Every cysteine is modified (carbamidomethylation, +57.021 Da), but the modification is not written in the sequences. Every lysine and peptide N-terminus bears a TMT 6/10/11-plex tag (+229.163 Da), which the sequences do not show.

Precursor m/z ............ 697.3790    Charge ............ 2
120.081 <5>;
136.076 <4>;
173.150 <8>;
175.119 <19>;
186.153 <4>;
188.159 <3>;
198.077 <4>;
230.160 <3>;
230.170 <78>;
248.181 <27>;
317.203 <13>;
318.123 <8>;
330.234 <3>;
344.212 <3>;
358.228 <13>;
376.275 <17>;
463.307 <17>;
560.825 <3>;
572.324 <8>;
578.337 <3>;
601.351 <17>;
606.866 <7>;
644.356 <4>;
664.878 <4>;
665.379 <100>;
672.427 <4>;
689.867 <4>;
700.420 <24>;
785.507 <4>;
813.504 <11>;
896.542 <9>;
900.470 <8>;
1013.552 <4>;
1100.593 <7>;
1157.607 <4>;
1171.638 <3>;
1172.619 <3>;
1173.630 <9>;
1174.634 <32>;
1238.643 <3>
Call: SLGNVIM(+15.99)VCR (confident, 99%)
Formula: C55[13C]4H105N16[15N]O17S2 | Calculated monoisotopic mass: 1392.7420 Da | Mass error: +1.0 ppm | Protein match: Complement factor H (CFH, P08603) | Organism: Homo sapiens | Observed mass: 1392.743 Da
Peak labels: y1 +R (175.119), b1 +S (317.203), b4 +LGN (601.351), b5 +V (700.420), b6 +I (813.504), y2-NH3 (318.123), y8-CH4SO (900.470), y9-CH4SO (1013.552), b7-CH4SO (896.542), a5 (672.427), a6 (785.507), precursor-CH4SO 2+ (665.379), cleaved tag (230.170)

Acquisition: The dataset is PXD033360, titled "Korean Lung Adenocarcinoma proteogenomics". The sample originates from Homo sapiens. Conditions of this sample: material: lung tissue; clinical group: never-smoker lung adenocarcinoma without EGFR or ALK alteration; extract: tryptic peptides, high-pH reversed-phase fraction, global proteome; fraction: 10. Digestion of the proteins employed trypsin. Tandem mass spectra were obtained on Q Exactive by means of HCD fragmentation.